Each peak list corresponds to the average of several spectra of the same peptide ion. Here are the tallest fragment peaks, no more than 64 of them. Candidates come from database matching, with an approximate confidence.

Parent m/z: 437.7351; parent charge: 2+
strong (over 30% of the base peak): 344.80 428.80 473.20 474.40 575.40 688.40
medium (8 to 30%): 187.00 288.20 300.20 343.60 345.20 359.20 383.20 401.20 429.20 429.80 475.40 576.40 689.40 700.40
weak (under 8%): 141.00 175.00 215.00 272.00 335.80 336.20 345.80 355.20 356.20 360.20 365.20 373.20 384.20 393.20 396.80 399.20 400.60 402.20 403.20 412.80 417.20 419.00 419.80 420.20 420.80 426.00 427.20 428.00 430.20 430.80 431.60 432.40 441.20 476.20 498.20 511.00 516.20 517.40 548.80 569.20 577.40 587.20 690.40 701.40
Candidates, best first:
#1 ADITDALR (secure)
Elemental formula: C36H63N11O14 | Calculated monoisotopic mass: 873.4556 Da | Intensity explained: 65% | Cleavages seen: 6 of 7 | Residues whose order the peaks leave open: A1-D2
Fragment annotation: 288.20 = y2 | 359.20 = y3 | 474.40 = y4 | 575.40 = y5 | 688.40 = y6 | 344.80 = y6++ | 187.00 = b2 | 300.20 = b3 | 401.20 = b4 | 516.20 = b5 | 587.20 = b6 | 700.40 = b7 | 383.20 = b4-H2O | 498.20 = b5-H2O | 569.20 = b6-H2O | 428.80 = parent-H2O++ | 360.20 = y3 isotope | 384.20 = b4-H2O isotope | 475.40 = y4 isotope | 576.40 = y5 isotope | 689.40 = y6 isotope | 701.40 = b7 isotope

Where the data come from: Material from Danio rerio was analysed. Fragmentation type: CID. Fragment m/z values are accurate only to about 0.5.